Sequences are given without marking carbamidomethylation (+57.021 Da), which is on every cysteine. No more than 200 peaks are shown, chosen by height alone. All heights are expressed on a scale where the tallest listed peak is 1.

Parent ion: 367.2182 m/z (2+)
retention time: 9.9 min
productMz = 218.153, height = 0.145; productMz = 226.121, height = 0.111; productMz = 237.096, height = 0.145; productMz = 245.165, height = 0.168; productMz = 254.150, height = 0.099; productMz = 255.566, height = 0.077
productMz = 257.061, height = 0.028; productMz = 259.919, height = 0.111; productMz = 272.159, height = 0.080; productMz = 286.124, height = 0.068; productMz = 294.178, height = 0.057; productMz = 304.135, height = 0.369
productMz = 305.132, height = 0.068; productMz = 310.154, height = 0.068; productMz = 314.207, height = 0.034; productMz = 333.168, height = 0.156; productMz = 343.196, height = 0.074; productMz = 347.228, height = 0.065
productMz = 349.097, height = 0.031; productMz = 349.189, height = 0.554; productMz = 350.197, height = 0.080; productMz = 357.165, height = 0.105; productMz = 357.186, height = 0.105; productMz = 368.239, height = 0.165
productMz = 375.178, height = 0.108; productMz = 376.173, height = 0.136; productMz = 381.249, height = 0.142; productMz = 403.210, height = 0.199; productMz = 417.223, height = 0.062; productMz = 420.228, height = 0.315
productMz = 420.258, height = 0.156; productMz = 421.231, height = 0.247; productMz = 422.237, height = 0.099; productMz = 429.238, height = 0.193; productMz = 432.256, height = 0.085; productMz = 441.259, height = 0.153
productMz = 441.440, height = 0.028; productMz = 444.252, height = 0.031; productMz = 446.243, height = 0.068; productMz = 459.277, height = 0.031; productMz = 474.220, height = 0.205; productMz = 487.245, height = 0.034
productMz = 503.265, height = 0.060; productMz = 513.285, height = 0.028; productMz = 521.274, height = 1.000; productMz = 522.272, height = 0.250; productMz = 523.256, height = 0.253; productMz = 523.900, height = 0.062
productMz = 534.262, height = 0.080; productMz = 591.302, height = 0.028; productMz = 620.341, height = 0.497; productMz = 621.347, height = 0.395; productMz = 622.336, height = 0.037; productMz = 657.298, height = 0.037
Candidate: IVTAMAK
Estimated probability: 0.99
Lower-ranked matches: none
Elemental formula: C32H60N8O9S
Precursor error: +2.0 ppm
Bonds covered: 5 of 6
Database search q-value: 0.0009
Protein match: Enoyl-CoA hydratase, mitochondrial (JEQ12_011796, A0A6P7DD85)
Position in protein: 235-241
Residues whose order the peaks leave open: A6-K7
Ion assignments: 218.15 is y_2, 254.15 is internal VTA-18, 272.16 is internal VTA, 286.12 is internal TAM-18, 304.14 is internal TAM, 314.21 is b_3, 349.19 is y_3, 420.23 is y_4, 503.27 is y_5-18, 521.27 is y_5, 620.34 is y_6, 621.35 is y_6 iso1

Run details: The sample under study is from Ovis aries. The proteins were cleaved with trypsin. Run on timsTOF Pro.